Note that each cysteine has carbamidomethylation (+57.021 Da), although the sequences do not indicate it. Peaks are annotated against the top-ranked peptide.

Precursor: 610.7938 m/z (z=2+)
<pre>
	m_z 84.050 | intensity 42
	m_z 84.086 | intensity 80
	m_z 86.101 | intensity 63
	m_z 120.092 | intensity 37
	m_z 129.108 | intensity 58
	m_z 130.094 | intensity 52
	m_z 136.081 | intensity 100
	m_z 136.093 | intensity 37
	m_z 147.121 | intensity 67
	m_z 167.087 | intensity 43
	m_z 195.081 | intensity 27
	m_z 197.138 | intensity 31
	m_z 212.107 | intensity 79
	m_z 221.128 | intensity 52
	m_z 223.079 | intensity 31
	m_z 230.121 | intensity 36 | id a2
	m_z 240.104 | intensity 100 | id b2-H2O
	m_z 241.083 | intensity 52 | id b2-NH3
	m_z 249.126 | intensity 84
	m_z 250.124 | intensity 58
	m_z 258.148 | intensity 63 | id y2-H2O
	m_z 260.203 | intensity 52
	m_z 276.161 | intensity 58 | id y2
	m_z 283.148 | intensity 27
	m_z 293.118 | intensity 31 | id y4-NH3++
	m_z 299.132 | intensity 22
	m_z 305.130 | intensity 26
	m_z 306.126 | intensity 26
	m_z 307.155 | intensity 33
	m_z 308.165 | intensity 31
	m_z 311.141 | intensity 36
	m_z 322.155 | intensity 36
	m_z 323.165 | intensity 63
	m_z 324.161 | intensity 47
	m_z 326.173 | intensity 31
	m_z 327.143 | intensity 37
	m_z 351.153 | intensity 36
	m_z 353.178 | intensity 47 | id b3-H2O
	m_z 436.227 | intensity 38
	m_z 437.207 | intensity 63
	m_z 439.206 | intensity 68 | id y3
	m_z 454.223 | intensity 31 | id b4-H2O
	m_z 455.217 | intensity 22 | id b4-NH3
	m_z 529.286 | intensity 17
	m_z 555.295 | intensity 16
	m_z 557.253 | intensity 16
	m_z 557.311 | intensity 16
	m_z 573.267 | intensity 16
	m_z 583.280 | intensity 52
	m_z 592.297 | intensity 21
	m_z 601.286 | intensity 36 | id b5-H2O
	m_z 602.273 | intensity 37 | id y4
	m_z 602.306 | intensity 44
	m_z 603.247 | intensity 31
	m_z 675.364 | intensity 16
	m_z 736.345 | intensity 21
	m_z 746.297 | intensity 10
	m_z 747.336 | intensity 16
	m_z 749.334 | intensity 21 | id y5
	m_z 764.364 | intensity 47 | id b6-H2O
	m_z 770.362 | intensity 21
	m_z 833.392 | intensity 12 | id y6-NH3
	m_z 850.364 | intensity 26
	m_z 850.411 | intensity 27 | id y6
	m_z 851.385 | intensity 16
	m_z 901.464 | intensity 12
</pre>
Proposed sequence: QEITFYYEK 0.99
Modified residues: none | Formula: C58H81N11O18 | Theoretical neutral mass: 1219.5761 Da | Precursor error: -2.5 ppm | Matched intensity: 27% | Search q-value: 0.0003 | Measured neutral mass: 1219.573 Da

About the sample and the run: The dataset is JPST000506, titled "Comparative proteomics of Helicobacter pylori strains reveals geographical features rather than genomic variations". The sample: organism: Helicobacter pylori. Peptides were generated by digestion with trypsin.